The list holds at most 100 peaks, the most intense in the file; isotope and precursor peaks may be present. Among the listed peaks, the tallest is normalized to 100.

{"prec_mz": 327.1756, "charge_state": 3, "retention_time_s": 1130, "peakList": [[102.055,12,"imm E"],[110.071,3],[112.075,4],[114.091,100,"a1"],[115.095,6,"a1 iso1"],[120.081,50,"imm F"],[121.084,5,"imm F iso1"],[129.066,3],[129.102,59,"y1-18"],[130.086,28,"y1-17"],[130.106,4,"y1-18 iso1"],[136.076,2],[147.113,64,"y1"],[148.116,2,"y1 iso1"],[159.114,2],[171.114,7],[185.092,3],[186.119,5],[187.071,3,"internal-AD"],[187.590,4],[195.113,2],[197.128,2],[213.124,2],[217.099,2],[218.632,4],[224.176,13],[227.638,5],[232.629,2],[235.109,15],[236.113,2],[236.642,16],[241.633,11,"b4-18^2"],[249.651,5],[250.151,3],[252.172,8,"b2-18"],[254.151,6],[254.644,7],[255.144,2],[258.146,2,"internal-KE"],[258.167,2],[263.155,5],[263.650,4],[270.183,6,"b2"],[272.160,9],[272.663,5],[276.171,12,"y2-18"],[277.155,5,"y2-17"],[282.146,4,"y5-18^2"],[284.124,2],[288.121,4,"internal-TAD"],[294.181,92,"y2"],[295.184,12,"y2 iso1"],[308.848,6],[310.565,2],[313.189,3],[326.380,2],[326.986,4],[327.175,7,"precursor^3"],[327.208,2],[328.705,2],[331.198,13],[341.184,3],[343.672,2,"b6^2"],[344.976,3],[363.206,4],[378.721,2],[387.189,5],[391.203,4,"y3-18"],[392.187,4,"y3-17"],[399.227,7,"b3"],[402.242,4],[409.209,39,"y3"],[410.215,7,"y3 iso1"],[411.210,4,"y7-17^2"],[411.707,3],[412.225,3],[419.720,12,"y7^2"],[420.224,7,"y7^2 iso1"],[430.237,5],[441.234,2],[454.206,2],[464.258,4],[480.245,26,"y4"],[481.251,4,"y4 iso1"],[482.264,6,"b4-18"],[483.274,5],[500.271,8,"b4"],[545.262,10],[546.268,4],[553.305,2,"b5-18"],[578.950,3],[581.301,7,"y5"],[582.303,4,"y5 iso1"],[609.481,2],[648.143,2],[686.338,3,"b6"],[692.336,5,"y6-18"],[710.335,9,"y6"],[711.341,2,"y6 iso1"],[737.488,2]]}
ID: [+42.0106]-VKETADFK [firm, 99%]
Molecular formula: C44H70N10O15
Theoretical neutral mass: 978.5022 Da
Precursor error: +2.8 ppm
Taxon: Homo sapiens

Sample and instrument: The sample is from Homo sapiens. The digesting enzyme was trypsin. Frag. method: HCD.